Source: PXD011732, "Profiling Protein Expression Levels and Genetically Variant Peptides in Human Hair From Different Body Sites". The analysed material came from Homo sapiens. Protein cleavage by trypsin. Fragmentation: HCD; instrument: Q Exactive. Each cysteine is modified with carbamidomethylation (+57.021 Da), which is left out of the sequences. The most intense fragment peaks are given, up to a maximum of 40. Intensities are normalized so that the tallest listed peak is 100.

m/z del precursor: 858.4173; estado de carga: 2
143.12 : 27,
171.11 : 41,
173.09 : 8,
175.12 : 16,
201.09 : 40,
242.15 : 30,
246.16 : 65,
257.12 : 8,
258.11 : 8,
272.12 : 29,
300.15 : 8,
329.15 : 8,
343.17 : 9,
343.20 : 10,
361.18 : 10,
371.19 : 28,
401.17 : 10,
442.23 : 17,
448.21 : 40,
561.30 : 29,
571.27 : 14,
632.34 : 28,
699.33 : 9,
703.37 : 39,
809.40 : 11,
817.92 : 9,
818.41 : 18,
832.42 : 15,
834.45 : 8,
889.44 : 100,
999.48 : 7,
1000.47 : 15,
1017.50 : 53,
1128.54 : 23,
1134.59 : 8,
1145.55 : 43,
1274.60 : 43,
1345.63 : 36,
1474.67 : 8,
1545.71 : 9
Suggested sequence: AVAEAEQQGEAALSDAR
Conf.: confident
Alternative assignments: none
Molecular formula: C69H114N22O29 | Calculated mass: 1714.8122 Da | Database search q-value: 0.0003 | Source protein: Keratin, type II cuticular Hb5 (KRT85, P78386) | Species: Homo sapiens | Precursor neutral mass: 1714.820 Da
Assignments:
143.12 : 27 "a2",
171.11 : 41 "b2",
173.09 : 8 "internal AE-28",
175.12 : 16 "y1",
201.09 : 40 "internal AE",
242.15 : 30 "b3",
246.16 : 65 "y2",
257.12 : 8 "internal QQ",
258.11 : 8 "internal EQ",
272.12 : 29 "internal AEA",
300.15 : 8 "internal VAE",
329.15 : 8 "internal AEQ",
343.17 : 9 "?",
343.20 : 10 "a4",
361.18 : 10 "y3",
371.19 : 28 "b4",
401.17 : 10 "internal AEAE",
442.23 : 17 "b5",
448.21 : 40 "y4",
561.30 : 29 "y5",
571.27 : 14 "b6",
632.34 : 28 "y6",
699.33 : 9 "b7",
703.37 : 39 "y7",
809.40 : 11 "?",
817.92 : 9 "?",
818.41 : 18 "?",
832.42 : 15 "y8",
834.45 : 8 "?",
889.44 : 100 "y9",
999.48 : 7 "y10-18",
1000.47 : 15 "y10-17",
1017.50 : 53 "y10",
1128.54 : 23 "y11-17",
1134.59 : 8 "?",
1145.55 : 43 "y11",
1274.60 : 43 "y12",
1345.63 : 36 "y13",
1474.67 : 8 "y14",
1545.71 : 9 "y15"